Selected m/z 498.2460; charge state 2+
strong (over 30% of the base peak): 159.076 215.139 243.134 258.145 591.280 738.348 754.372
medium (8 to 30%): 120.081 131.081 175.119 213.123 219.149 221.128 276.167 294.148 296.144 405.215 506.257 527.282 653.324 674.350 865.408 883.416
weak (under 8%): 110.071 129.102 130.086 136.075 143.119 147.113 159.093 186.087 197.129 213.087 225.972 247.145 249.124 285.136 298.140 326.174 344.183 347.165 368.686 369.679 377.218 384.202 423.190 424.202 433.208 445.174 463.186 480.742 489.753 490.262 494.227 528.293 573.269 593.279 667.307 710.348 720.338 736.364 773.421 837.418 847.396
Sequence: SAVFPAEM[+15.9949]K - confident
Mods: oxidation on M8; Calculated mass: 994.4794 Da; Explained intensity: 43%; Bonds covered: 7 of 8; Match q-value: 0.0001
Matched peaks:
y1: 147.113
y2: 294.148
y3: 423.190
y4: 494.227
y5: 591.280
y5^2: 296.144
y6: 738.348
y6^2: 369.679
y7: 837.418
b2: 159.076
b3: 258.145
b4: 405.215
y1-H2O: 129.102
y1-NH3: 130.086
y5-CH4SO: 527.282
y5-H2O: 573.269
y6-CH4SO: 674.350
y6-H2O: 720.338
y7-CH4SO: 773.421
a2: 131.081
a4: 377.218
int. PAE: 298.140
int. PAEM[+15.9949]: 445.174
immonium F: 120.081

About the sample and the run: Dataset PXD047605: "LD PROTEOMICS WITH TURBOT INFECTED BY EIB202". In terms of species, the sample is from Scophthalmus maximus. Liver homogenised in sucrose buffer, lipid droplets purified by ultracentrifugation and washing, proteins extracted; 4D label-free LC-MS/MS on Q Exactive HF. Sample details: material: liver lipid droplets; time: 48 hours post-injection; treatment: PBS injection (control). Protein cleavage by trypsin. Recorded with HCD fragmentation (instrument: Q Exactive HF).